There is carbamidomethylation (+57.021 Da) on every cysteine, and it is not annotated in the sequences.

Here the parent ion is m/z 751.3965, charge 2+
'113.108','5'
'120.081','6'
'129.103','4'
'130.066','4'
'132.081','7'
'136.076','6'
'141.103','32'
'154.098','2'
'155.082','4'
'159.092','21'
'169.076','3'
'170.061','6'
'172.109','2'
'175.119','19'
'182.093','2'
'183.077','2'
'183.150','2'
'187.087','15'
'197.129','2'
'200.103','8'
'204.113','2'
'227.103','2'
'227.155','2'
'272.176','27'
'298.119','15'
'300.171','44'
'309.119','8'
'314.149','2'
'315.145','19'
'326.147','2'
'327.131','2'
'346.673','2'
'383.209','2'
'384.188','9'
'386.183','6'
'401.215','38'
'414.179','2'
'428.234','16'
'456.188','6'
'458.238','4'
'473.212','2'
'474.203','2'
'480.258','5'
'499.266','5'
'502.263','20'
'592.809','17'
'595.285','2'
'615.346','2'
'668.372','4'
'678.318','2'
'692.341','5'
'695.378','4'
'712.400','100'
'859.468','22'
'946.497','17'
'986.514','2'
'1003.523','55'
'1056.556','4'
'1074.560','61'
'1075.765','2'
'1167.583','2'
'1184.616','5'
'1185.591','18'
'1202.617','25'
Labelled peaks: 175.119 [y1], 401.215 [y3], 502.263 [y4], 615.346 [y5], 712.400 [y6], 859.468 [y7], 946.497 [y8], 1003.523 [y9], 1074.560 [y10], 1202.617 [y11], 300.171 [b2], 428.234 [b3], 499.266 [b4], 383.209 [y3-H2O], 384.188 [y3-NH3], 695.378 [y6-NH3], 1056.556 [y10-H2O], 1184.616 [y11-H2O], 1185.591 [y11-NH3], 592.809 [y11-H2O 2+], 272.176 [a2], 172.109 [internal QA-CO], 200.103 [internal QA], 227.103 [internal PE], 315.145 [internal WQ], 386.183 [internal WQA], 120.081 [immonium F], 159.092 [immonium W]
Ranking:
1) IWQAGSFPITPER, probability 0.99
Mods: none
Molecular formula: C70H104N18O19
Calculated monoisotopic mass: 1500.7725 Da
Mass error: +3.9 ppm
Explained intensity: 77%
Bonds covered: 10 of 12
Measured neutral mass: 1500.778 Da

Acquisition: Material from Homo sapiens was analysed. Fragmented by HCD.